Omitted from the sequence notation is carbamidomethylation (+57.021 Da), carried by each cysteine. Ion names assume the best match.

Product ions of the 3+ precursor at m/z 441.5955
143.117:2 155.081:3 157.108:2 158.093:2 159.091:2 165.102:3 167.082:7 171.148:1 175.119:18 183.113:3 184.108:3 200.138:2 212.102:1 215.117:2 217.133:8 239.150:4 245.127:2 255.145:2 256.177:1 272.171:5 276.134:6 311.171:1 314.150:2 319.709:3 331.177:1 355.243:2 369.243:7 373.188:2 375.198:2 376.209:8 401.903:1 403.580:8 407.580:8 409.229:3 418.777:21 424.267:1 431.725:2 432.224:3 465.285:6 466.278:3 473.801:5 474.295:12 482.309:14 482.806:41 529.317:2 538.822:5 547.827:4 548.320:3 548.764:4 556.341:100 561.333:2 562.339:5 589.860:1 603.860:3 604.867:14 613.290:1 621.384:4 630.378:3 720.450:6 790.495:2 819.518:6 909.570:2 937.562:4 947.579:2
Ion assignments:
y1 +R 175.12
y4 +PPL 482.31
y5^2+ +R 319.71
y11^2+ 604.87
y11^3+ 403.58
y1-H2O 157.11
y1-NH3 158.09
y4-NH3 465.29
y5-NH3 621.38
Match: NGPFGVIRPPLR
Estimated confidence: 65%
Alternative assignments: NPGFGVIRPPLR (prob. 10%); anything else (prob. 25%)
Observed mass: 1321.765 Da

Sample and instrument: organism=Arabidopsis thaliana. Conditions of this sample: strain: Columbia-0; material: germinating seeds; genotype: wild type; extract: total protein, chloroform/methanol precipitation, tryptic digest. The digesting enzyme was trypsin. Mass spectrometer Q Exactive HF, fragmentation HCD.